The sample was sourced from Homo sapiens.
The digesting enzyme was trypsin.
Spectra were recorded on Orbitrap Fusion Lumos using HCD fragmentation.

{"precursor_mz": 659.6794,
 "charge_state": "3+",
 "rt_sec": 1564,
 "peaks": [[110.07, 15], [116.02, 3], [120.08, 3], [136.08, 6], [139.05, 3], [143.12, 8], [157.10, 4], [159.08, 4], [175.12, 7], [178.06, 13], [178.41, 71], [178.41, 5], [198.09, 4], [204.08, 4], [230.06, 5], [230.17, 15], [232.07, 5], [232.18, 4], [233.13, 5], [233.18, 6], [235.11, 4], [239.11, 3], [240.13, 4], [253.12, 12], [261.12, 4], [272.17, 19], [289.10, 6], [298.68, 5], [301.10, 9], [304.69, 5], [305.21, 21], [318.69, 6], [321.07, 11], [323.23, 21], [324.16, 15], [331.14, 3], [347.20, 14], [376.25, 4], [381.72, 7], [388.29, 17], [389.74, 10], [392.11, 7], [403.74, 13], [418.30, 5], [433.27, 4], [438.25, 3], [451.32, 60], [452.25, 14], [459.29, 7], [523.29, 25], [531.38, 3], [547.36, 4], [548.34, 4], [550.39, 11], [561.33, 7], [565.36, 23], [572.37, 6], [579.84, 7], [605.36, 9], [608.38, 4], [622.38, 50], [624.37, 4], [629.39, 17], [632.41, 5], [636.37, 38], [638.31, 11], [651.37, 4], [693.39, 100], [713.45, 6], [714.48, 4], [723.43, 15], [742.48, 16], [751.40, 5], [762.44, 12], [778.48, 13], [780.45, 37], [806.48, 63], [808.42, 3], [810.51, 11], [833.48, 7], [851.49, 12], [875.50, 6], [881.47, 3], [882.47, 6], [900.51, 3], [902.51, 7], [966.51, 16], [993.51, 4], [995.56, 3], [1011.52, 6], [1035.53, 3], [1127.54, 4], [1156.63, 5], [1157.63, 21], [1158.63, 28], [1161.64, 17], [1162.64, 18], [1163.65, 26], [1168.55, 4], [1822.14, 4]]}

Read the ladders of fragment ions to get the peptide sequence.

The neutral mass calculated from the precursor m/z 659.6794 and charge 3+ is 1976.016 Da.

In the y series, reading runs from the C-terminus and begins at water plus a proton (19.018):
y1 451.32: +432.30 = K(+304.21)
y2 565.36: +114.04 = N
y3 622.38: +57.02 = G
y4 723.43: +101.05 = T
y5 780.45: +57.02 = G
y6 851.49: +71.04 = A
y7 1011.52: +160.03 = C(+57.02)
Gap from the last y ion to MH+: 965.50 = an unread stretch

The b-ion series, read from the N-terminus, with a start of 1.007 (one proton):
b1 452.25: +451.24 = M(+15.99) with the terminal +304.21
b2 523.29: +71.04 = A
b3 636.37: +113.08 = L/I
b4 693.39: +57.02 = G
b5 806.48: +113.09 = L/I
b6 966.51: +160.03 = C(+57.02)

The peptide matched here is [TMTpro]-M[Oxidation]ALGIC[Carbamidomethyl]C[Carbamidomethyl]AGTGNK[TMTpro]; its mass is calculated as 1976.014 Da. The ladders do not distinguish L from I.

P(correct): 99%
Marked peaks: y1 = 451.32, y2 = 565.36, y3 = 622.38, y4 = 723.43, y5 = 780.45, y6 = 851.49, y7 = 1011.52, b1 = 452.25, b2 = 523.29, b3 = 636.37, b4 = 693.39, b5 = 806.48, b6 = 966.51, y2-NH3 = 548.34, y3-NH3 = 605.36, y5-H2O = 762.44, y5-H2O(2+) = 381.72, y6-H2O = 833.48, y7-H2O = 993.51, b2-CH4SO = 459.29, b3-CH4SO = 572.37, b4-CH4SO = 629.39, b5-CH4SO = 742.48, b6-CH4SO = 902.51, a3 = 608.38, a5 = 778.48, int. GT = 159.08, int. C[Carbamidomethyl]A-CO = 204.08, int. C[Carbamidomethyl]A = 232.07, int. C[Carbamidomethyl]AG = 289.10, int. C[Carbamidomethyl]C[Carbamidomethyl] = 321.07, int. GIC[Carbamidomethyl] = 331.14, int. C[Carbamidomethyl]C[Carbamidomethyl]A = 392.11, tag ion = 305.21